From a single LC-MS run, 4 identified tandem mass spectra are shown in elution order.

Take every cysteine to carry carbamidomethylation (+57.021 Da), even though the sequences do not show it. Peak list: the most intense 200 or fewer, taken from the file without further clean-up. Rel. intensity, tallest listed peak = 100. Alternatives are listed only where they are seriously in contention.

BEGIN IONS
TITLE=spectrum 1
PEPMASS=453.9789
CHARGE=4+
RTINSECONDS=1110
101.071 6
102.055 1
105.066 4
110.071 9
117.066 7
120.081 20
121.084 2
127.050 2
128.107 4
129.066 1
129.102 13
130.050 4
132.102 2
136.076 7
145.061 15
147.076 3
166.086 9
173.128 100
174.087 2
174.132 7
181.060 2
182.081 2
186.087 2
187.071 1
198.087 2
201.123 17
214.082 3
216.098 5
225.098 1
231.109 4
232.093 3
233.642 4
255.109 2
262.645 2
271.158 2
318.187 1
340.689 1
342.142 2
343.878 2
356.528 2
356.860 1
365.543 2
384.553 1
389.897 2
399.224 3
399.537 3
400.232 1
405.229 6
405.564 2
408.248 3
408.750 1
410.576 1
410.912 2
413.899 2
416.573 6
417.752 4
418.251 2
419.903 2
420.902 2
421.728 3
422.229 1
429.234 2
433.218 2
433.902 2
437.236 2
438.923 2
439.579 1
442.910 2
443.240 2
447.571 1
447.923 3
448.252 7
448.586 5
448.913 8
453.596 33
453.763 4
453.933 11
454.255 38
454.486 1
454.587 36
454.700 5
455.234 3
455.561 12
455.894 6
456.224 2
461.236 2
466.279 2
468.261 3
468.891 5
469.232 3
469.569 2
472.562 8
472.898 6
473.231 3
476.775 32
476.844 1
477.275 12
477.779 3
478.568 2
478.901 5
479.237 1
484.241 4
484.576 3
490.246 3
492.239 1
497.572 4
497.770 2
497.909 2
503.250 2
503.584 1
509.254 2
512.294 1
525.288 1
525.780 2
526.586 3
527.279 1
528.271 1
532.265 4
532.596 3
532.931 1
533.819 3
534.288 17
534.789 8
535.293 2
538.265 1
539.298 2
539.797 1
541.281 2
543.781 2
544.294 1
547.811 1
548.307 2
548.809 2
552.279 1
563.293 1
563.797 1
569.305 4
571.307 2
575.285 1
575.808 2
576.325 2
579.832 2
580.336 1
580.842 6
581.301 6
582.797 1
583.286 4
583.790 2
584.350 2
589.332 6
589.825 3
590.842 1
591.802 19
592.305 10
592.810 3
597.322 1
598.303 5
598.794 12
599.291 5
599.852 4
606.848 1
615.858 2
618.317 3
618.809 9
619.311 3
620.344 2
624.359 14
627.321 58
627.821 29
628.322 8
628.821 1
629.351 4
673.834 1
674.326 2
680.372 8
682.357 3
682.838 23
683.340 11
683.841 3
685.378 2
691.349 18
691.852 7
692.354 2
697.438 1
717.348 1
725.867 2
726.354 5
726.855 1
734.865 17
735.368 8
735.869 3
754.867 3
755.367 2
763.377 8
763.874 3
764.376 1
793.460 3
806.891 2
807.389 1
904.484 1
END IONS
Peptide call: SLSGSQADDHIARRTAQ
Posterior probability: 99%
PTMs: none; Precursor error: -0.5 ppm; Explained intensity: 51%; From protein: Dihydropyrimidinase-related protein 4 (DPYSL4, O14531); Taxon: Homo sapiens
Marked peaks: 101.071 is imm. Q | 110.071 is imm. H | 117.066 is internal SG-CO | 127.050 is internal SG-H2O | 129.066 is y1-H2O | 130.050 is y1-NH3 | 145.061 is internal SG | 147.076 is y1 | 173.128 is a2 | 174.132 is a2 iso1 | 187.071 is internal AD | 198.087 is internal SQ-H2O | 201.123 is b2 | 214.082 is internal SGS-H2O | 216.098 is internal SQ | 232.093 is internal SGS | 318.187 is y8(3+) | 356.528 is y9(3+) | 356.860 is y9(3+) iso1 | 408.248 is y7(2+) | 408.750 is y7(2+) iso1 | 461.236 is y12(3+) | 468.261 is y8-NH3(2+) | 476.775 is y8(2+) | 477.275 is y8(2+) iso1 | 477.779 is y8(2+) iso2 | 490.246 is y13(3+) | 509.254 is y14(3+) | 525.288 is y9-H2O(2+) | 525.780 is y9-NH3(2+) | 534.288 is y9(2+) | 534.789 is y9(2+) iso1 | 535.293 is y9(2+) iso2 | 538.265 is y15(3+) | 582.797 is y10-H2O(2+) | 583.286 is y10-NH3(2+) | 583.790 is y10-NH3(2+) iso1 | 591.802 is y10(2+) | 592.305 is y10(2+) iso1 | 592.810 is y10(2+) iso2 | 618.317 is y11-H2O(2+) | 618.809 is y11-NH3(2+) | 619.311 is y11-NH3(2+) iso1 | 627.321 is y11(2+) | 627.821 is y11(2+) iso1 | 628.322 is y11(2+) iso2 | 628.821 is y11(2+) iso3 | 682.838 is y12-NH3(2+) | 683.340 is y12-NH3(2+) iso1 | 683.841 is y12-NH3(2+) iso2 | 685.378 is y6-NH3 | 691.349 is y12(2+) | 691.852 is y12(2+) iso1 | 692.354 is y12(2+) iso2 | 725.867 is y13-H2O(2+) | 726.354 is y13-NH3(2+) | 726.855 is y13-NH3(2+) iso1 | 734.865 is y13(2+) | 735.368 is y13(2+) iso1 | 735.869 is y13(2+) iso2 | 754.867 is y14-NH3(2+) | 755.367 is y14-NH3(2+) iso1 | 763.377 is y14(2+) | 763.874 is y14(2+) iso1 | 764.376 is y14(2+) iso2 | 806.891 is y15(2+) | 807.389 is y15(2+) iso1

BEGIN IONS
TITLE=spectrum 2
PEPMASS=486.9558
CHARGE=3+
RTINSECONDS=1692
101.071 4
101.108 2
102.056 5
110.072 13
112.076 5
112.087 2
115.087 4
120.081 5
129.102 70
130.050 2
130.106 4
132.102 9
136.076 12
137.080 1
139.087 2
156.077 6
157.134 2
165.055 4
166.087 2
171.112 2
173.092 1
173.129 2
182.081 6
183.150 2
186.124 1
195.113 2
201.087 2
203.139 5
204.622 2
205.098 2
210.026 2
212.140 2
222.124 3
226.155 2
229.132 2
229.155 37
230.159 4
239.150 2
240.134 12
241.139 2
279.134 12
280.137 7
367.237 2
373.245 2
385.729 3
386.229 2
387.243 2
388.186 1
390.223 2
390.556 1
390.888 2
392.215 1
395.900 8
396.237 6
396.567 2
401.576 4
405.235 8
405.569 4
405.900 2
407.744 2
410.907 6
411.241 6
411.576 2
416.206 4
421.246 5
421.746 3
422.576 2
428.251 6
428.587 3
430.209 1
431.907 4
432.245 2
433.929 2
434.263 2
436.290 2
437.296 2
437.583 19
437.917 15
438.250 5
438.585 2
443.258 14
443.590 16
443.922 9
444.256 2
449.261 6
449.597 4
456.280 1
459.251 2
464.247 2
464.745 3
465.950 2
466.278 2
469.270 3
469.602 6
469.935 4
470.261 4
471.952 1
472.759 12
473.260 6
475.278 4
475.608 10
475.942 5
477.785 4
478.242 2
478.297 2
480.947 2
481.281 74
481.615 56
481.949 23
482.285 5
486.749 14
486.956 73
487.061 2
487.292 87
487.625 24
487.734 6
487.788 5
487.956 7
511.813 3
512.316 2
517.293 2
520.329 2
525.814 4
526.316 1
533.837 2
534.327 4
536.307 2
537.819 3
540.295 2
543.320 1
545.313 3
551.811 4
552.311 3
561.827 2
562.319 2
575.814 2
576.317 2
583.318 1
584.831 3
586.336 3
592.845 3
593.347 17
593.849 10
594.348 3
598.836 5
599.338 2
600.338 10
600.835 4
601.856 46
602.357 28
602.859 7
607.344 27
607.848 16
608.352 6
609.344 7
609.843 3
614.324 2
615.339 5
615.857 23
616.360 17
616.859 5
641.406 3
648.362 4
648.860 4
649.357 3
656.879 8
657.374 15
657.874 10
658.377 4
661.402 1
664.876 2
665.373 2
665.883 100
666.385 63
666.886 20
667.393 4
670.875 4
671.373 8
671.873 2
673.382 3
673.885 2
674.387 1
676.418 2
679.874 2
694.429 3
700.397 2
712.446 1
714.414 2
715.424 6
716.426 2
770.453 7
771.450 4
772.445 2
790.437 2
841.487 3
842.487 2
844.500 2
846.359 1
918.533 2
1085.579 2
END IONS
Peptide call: KQQRKERLYPL
Posterior probability: 99%
PTMs: none; Precursor error: -0.8 ppm; Explained intensity: 57%; From protein: Large ribosomal subunit protein uL29 (RPL35, P42766); Taxon: Homo sapiens
Marked peaks: 101.071 is imm. Q | 101.108 is a1 | 102.056 is imm. E | 112.087 is imm. R-NH3 | 120.081 is b2-H2O(2+) | 132.102 is y1 | 136.076 is imm. Y | 137.080 is imm. Y iso1 | 229.155 is y2 | 230.159 is y2 iso1 | 239.150 is b2-H2O | 240.134 is b2-NH3 | 241.139 is b2-NH3 iso1 | 392.215 is y3 | 444.256 is y10(3+) | 469.270 is b7-NH3(2+) | 477.785 is b7(2+) | 480.947 is precursor-H2O(3+) | 481.281 is precursor-NH3(3+) | 481.615 is precursor-NH3(3+) iso1 | 481.949 is precursor-NH3(3+) iso2 | 482.285 is precursor-NH3(3+) iso3 | 486.956 is precursor(3+) | 487.292 is y4-H2O | 525.814 is b8-NH3(2+) | 526.316 is b8-NH3(2+) iso1 | 534.327 is b8(2+) | 537.819 is y8(2+) | 592.845 is y9-H2O(2+) | 593.347 is y9-NH3(2+) | 593.849 is y9-NH3(2+) iso1 | 594.348 is y9-NH3(2+) iso2 | 601.856 is y9(2+) | 602.357 is y9(2+) iso1 | 602.859 is y9(2+) iso2 | 607.344 is b9-NH3(2+) | 607.848 is b9-NH3(2+) iso1 | 608.352 is b9-NH3(2+) iso2 | 615.857 is b9(2+) | 616.360 is b9(2+) iso1 | 616.859 is b9(2+) iso2 | 656.879 is y10-H2O(2+) | 657.374 is y10-NH3(2+) | 657.874 is y10-NH3(2+) iso1 | 658.377 is y10-NH3(2+) iso2 | 661.402 is y5 | 665.883 is y10(2+) | 666.385 is y10(2+) iso1 | 666.886 is y10(2+) iso2 | 667.393 is y10(2+) iso3 | 790.437 is y6 | 918.533 is y7

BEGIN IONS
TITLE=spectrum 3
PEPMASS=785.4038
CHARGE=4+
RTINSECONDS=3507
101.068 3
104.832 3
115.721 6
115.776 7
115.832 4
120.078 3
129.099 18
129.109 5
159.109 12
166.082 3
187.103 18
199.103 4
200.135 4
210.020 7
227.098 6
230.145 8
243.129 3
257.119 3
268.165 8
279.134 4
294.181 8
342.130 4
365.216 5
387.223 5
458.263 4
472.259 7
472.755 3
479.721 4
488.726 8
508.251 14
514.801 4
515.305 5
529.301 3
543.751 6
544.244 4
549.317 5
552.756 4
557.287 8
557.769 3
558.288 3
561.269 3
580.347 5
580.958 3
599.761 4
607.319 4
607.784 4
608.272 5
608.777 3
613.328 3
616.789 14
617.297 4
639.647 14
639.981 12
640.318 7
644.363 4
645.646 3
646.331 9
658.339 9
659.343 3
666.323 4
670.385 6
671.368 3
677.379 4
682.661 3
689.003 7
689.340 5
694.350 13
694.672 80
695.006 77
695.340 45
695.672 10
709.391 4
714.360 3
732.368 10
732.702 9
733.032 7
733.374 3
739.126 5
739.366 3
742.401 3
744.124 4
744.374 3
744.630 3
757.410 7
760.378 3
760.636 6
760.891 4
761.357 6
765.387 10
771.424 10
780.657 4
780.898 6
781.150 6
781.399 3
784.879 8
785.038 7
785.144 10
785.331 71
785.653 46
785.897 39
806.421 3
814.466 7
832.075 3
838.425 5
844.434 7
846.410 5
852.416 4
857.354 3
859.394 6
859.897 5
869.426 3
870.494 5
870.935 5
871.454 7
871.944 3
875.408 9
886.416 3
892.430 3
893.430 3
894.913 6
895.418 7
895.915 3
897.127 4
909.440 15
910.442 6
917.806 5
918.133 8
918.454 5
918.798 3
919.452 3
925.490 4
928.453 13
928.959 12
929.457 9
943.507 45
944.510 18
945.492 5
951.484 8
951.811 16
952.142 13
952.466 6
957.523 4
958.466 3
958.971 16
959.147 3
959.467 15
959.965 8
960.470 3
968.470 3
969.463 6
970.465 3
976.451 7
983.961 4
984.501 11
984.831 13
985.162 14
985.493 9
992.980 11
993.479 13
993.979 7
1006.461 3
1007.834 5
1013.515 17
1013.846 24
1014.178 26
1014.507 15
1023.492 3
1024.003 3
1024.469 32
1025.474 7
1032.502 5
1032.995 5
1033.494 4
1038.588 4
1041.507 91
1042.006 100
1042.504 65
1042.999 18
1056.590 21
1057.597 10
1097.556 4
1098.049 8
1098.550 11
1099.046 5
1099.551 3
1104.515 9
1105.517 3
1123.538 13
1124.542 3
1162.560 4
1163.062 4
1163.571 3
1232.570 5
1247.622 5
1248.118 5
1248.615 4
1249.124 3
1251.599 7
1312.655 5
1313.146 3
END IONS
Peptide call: VSVTKEGLELPEDEEEKKKMEESKAKF picked at isotope +1
Posterior probability: 99%
PTMs: none; Explained intensity: 54%; From protein: Heat shock protein HSP 90-beta (HSP90AB1, P08238); Taxon: Homo sapiens
Marked peaks: 268.165 is b3-H2O | 294.181 is y2 | 342.130 is internal PED | 365.216 is y3 | 387.223 is b4 | 458.263 is internal VTKE | 472.259 is b9(2+) | 580.347 is y5 | 580.958 is y14(3+) | 613.328 is y10(2+) | 644.363 is b6 | 677.379 is y11(2+) | 694.672 is y17(3+) | 695.006 is y17(3+) iso1 | 695.340 is y17(3+) iso2 | 695.672 is y17(3+) iso3 | 709.391 is y6 | 732.368 is y18(3+) | 732.702 is y18(3+) iso1 | 733.032 is y18(3+) iso2 | 780.657 is precursor-H2O(4+) | 780.898 is precursor-NH3(4+) | 781.150 is precursor-NH3(4+) iso1 | 781.399 is precursor-NH3(4+) iso2 | 806.421 is y13(2+) | 814.466 is b8 | 832.075 is y21(3+) | 838.425 is y7 | 870.935 is y14(2+) | 917.806 is y23(3+) | 918.133 is y23(3+) iso1 | 925.490 is b9-H2O | 928.453 is y15(2+) | 928.959 is y15(2+) iso1 | 929.457 is y15(2+) iso2 | 943.507 is b9 | 944.510 is b9 iso1 | 951.484 is y24(3+) | 951.811 is y24(3+) iso1 | 952.142 is y24(3+) iso2 | 969.463 is y8 | 970.465 is y8 iso1 | 983.961 is y16-H2O(2+) | 984.501 is y25(3+) | 984.831 is y25(3+) iso1 | 985.162 is y25(3+) iso2 | 985.493 is y25(3+) iso3 | 992.980 is y16(2+) | 993.479 is y16(2+) iso1 | 993.979 is y16(2+) iso2 | 1013.515 is y26(3+) | 1013.846 is y26(3+) iso1 | 1014.178 is y26(3+) iso2 | 1014.507 is y26(3+) iso3 | 1032.502 is y17-H2O(2+) | 1038.588 is b10-H2O | 1041.507 is y17(2+) | 1042.006 is y17(2+) iso1 | 1042.504 is y17(2+) iso2 | 1042.999 is y17(2+) iso3 | 1056.590 is b10 | 1057.597 is b10 iso1 | 1097.556 is y9 | 1098.049 is y18(2+) | 1098.550 is y18(2+) iso1 | 1099.046 is y18(2+) iso2 | 1099.551 is y18(2+) iso3 | 1162.560 is y19(2+) | 1163.062 is y19(2+) iso1 | 1163.571 is y19(2+) iso2 | 1247.622 is y21(2+) | 1248.118 is y21(2+) iso1 | 1248.615 is y21(2+) iso2 | 1249.124 is y21(2+) iso3

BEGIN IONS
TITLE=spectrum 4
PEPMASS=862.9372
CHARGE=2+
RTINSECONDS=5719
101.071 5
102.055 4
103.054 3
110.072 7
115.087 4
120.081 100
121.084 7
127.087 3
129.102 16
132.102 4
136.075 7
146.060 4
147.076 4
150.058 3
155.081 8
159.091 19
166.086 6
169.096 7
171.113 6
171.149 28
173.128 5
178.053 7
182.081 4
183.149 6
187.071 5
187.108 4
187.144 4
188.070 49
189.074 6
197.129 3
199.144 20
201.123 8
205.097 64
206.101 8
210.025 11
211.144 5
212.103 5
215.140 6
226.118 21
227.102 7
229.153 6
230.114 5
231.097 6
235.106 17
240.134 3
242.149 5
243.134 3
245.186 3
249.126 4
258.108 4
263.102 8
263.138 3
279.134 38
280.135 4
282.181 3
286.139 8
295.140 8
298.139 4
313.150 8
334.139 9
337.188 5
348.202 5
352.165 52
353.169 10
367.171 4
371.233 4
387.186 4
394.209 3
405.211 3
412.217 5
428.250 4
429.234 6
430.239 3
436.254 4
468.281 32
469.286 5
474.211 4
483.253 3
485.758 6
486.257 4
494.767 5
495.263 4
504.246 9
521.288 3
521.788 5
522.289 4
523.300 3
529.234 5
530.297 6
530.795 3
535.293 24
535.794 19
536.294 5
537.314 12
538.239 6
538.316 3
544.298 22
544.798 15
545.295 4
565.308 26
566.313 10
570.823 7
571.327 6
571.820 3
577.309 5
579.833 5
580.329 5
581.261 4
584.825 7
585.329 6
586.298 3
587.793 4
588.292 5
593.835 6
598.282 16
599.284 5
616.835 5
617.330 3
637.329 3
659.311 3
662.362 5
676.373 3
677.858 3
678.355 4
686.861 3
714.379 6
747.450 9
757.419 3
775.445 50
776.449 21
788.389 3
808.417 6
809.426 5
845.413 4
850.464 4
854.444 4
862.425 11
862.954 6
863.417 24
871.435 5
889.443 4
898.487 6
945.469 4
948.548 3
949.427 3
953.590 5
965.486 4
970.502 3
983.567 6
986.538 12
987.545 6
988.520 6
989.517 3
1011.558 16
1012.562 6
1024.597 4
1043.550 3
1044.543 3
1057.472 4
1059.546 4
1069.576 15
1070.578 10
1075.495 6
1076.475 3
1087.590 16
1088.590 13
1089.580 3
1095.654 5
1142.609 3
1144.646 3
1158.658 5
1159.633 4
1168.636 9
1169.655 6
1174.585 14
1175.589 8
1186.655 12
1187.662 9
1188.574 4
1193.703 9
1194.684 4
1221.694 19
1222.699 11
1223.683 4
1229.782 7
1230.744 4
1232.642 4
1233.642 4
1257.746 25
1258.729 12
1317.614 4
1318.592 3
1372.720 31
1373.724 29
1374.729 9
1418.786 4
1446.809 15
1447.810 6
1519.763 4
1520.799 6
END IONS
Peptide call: VVTQHPLPNTVADFW picked at isotope +1
Posterior probability: 90%
PTMs: none; Explained intensity: 51%; From protein: Receptor-type tyrosine-protein phosphatase T (PTPRT, O14522); Taxon: Homo sapiens
Marked peaks: 101.071 is imm. Q | 110.072 is imm. H | 120.081 is imm. F | 121.084 is imm. F iso1 | 159.091 is imm. W | 171.113 is internal VA | 171.149 is a2 | 173.128 is internal VT-CO | 183.149 is internal PL-CO | 187.071 is internal AD | 199.144 is b2 | 201.123 is internal VT | 205.097 is y1 | 206.101 is y1 iso1 | 211.144 is internal PL | 212.103 is internal PN | 230.114 is internal TQ | 235.106 is internal DF-CO | 263.102 is internal DF | 282.181 is b3-H2O | 286.139 is internal VAD | 295.140 is internal PNT-H2O | 313.150 is internal PNT | 334.139 is internal ADF | 348.202 is internal HPL | 352.165 is y2 | 353.169 is y2 iso1 | 367.171 is internal TQH | 387.186 is internal TVAD | 412.217 is internal PNTV | 428.250 is b4 | 483.253 is internal PNTVA | 535.293 is b10-H2O(2+) | 535.794 is b10-H2O(2+) iso1 | 536.294 is b10-H2O(2+) iso2 | 537.314 is a5 | 538.316 is a5 iso1 | 544.298 is b10(2+) | 544.798 is b10(2+) iso1 | 545.295 is b10(2+) iso2 | 565.308 is b5 | 566.313 is b5 iso1 | 584.825 is b11-H2O(2+) | 585.329 is b11-H2O(2+) iso1 | 593.835 is b11(2+) | 598.282 is internal PNTVAD | 599.284 is internal PNTVAD iso1 | 662.362 is b6 | 677.858 is b13-H2O(2+) | 678.355 is b13-NH3(2+) | 686.861 is b13(2+) | 747.450 is a7 | 775.445 is b7 | 776.449 is b7 iso1 | 986.538 is b9 | 987.545 is b9 iso1 | 1069.576 is b10-H2O | 1070.578 is b10-H2O iso1 | 1087.590 is b10 | 1088.590 is b10 iso1 | 1158.658 is a11 | 1168.636 is b11-H2O | 1186.655 is b11 | 1187.662 is b11 iso1 | 1372.720 is b13 | 1373.724 is b13 iso1 | 1374.729 is b13 iso2

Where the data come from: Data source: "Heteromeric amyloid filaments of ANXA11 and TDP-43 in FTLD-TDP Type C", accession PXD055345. Species of origin: Homo sapiens. Sample details: material: prefrontal cortex, sarkosyl-insoluble filament extract; clinical group: FTLD-TDP type C; extract: sarkosyl-insoluble, chymotrypsin digest; fraction: 2. The proteins underwent chymotrypsin digestion. Instrument and fragmentation method: Q Exactive Plus, HCD.